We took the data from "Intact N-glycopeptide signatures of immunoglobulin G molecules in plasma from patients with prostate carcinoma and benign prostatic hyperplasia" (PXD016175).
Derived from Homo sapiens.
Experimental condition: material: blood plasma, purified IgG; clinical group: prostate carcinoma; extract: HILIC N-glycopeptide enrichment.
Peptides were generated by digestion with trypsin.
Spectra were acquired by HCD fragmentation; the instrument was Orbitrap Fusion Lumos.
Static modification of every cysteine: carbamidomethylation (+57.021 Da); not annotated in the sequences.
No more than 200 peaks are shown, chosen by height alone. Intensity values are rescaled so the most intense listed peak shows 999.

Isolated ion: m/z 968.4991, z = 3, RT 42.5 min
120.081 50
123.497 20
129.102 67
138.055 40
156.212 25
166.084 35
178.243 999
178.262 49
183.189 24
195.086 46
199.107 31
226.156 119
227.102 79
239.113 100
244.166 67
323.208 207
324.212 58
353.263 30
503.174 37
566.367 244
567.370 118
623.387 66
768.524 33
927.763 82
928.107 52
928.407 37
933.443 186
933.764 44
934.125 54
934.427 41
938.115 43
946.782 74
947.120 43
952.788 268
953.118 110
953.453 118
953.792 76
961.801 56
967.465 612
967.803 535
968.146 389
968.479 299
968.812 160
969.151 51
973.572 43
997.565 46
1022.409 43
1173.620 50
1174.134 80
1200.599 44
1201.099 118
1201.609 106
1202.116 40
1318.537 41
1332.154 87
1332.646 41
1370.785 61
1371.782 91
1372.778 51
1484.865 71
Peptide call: KPQRIPGSPAVTAASSNTDMTYGGLASPK selected as M+1
Confidence: about even, 50%
Runners-up: something else (about even, 50%)
Peak assignments: b_2 226.156, y_2 244.166, y_1-H2O 129.102, b_5 623.387